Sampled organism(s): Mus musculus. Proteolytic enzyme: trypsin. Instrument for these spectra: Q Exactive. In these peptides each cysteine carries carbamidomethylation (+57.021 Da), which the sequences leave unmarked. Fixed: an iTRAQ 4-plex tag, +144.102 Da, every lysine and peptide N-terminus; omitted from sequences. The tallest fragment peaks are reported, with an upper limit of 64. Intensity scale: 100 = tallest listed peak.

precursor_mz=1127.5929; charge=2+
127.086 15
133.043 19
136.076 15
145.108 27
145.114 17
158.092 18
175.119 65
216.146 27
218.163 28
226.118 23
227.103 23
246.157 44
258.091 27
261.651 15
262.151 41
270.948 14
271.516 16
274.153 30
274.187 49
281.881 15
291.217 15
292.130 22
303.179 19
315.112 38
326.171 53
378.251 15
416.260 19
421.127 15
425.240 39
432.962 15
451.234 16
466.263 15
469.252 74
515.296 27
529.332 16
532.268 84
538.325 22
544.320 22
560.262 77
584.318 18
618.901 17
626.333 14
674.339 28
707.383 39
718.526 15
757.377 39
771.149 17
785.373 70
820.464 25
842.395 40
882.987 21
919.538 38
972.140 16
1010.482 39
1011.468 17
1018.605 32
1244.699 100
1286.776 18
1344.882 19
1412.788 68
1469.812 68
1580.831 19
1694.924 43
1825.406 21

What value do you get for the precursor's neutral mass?
From (m/z − 1.00728) × 2 we get 2253.171 Da.

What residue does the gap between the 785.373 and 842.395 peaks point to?
The gap comes to 57.022. The residue that fits is glycine (G), residue mass 57.021.

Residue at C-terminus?
That is arginine (R).

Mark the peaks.
133.043 immonium C(cam)
136.076 immonium Y
145.108 cleaved tag
158.092 y1-NH3
175.119 y1
218.163 a1
226.118 int. PQ
227.103 int. PE
246.157 b1
258.091 int. PC
292.130 int. YQ
303.179 b2
315.112 int. GPC
326.171 int. PEV
416.260 y3
425.240 int. PEVV
532.268 a4
538.325 int. PEVVI
544.320 y4
560.262 b4
707.383 y5
757.377 a6
785.373 b6
820.464 y6
842.395 b7
919.538 y7
1010.482 b9
1018.605 y8
1244.699 y10
1412.788 y12
1469.812 y13
1580.831 y14-NH3
1694.924 y15

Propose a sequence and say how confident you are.
TGPCPQGPAPEVVIYQQLR
Estimated probability: 0.99

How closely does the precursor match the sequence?
The error is +0.7 ppm relative to the theoretical m/z of 1127.5922.

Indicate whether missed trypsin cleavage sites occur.
None present.

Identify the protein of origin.
Prostaglandin reductase 1 (Ptgr1, Q91YR9), residues 248 to 266.

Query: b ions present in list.
b1, b2, b4, b6, b7 and b9.